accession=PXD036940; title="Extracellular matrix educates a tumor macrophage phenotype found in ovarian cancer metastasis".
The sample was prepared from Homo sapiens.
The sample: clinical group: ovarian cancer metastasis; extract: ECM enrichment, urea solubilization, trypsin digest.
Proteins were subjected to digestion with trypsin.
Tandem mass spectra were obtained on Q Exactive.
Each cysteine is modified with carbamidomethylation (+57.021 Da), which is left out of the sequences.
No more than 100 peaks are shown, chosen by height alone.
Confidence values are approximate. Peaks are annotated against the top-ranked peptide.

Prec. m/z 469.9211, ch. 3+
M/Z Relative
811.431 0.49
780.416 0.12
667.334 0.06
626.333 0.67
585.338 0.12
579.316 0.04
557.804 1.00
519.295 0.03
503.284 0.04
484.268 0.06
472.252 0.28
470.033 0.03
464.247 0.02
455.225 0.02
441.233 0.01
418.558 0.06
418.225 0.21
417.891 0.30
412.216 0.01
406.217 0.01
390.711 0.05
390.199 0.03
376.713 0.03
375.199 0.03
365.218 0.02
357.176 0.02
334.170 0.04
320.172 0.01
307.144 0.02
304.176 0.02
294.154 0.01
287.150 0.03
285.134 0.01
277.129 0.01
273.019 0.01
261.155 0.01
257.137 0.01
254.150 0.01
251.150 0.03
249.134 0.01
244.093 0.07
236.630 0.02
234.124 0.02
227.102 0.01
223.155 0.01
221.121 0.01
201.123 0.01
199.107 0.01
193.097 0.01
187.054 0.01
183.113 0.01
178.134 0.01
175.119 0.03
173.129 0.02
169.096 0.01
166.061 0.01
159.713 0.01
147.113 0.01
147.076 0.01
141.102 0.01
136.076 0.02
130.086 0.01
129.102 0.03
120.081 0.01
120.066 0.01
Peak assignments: imm(F) at 120.081, a1 at 129.102, internal PA-CO at 141.102, internal PA at 169.096, y1 at 175.119, internal PE-CO at 199.107, internal PE at 227.102, y4^2 at 236.630, internal HF at 285.134, b2 at 294.154, internal FR at 304.176, y3 at 375.199, y7^2 at 406.217, b6^2 at 412.216, y10^3 at 417.891, y10^3 13C at 418.225, y10^3 13C2 at 418.558, internal HFR at 441.233, y4-NH3 at 455.225, precursor-NH3^3 at 464.247, y4 at 472.252, y8^2 at 484.268, y9^2 at 557.804, b4-H2O at 579.316, y5 at 585.338, y10^2 at 626.333, y7 at 811.431
Putative peptide: (carb)-IHFRPELPAER [0.85]
Formula: C63H98N20O17; Theoretical neutral mass: 1406.7419 Da; Share of listed intensity explained: 82%; Backbone bonds with an ion: 8 of 10; From protein: Amine oxidase [flavin-containing] A (MAOA, P21397); Position in protein: 281-291; Protein's organism: Homo sapiens; Precursor neutral mass: 1406.741 Da; Order not fixed by the main ion series: P5-E6, A9-E10